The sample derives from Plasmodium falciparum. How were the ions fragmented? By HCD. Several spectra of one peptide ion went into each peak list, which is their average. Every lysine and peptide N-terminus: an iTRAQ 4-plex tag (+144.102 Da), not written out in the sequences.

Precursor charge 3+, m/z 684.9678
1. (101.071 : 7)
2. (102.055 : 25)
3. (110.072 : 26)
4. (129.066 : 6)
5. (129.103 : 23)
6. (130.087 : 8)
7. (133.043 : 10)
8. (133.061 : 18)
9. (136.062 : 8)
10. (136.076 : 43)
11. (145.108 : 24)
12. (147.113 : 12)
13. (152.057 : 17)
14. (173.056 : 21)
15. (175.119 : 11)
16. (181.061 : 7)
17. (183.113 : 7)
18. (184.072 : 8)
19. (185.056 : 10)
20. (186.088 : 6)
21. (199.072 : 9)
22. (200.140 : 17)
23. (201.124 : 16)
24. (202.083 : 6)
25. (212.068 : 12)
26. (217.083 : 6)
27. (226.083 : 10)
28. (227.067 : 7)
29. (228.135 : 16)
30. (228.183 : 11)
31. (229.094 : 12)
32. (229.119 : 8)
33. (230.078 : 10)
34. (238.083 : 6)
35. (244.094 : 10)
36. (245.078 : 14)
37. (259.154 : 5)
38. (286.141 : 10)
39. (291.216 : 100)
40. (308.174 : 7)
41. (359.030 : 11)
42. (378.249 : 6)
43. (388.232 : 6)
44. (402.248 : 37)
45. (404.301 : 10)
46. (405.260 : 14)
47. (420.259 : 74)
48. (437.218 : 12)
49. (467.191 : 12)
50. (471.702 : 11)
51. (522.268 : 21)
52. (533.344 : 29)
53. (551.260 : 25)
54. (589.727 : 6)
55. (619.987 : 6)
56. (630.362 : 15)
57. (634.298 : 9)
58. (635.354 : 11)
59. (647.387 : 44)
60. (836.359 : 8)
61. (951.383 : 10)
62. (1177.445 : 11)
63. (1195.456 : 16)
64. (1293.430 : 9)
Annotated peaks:
* 102.055 = imm(E)
* 136.076 = imm(Y)
* 145.108 = cleaved tag
* 200.140 = int IN-28
* 201.124 = int DI-28
* 217.083 = int DE-28
* 226.083 = int EN-18
* 227.067 = int DE-18
* 228.135 = int IN
* 229.119 = int DI
* 244.094 = int EN
* 245.078 = int DE
* 291.216 = y1
* 308.174 = b1
* 402.248 = y2-18
* 420.259 = y2
* 437.218 = b2
* 533.344 = y3
* 551.260 = b3
* 630.362 = y4-17
* 634.298 = b4-18
* 647.387 = y4
* 836.359 = b6-98
* 951.383 = b7-98
* 1195.456 = b9-98
* 1293.430 = b9
Call: YENTS(ph)DDEDINIEK
How sure: low, 55%
Close rivals: YENT(ph)SDDEDINIEK - low, 45%
Too few site-determining ions to place the modification firmly.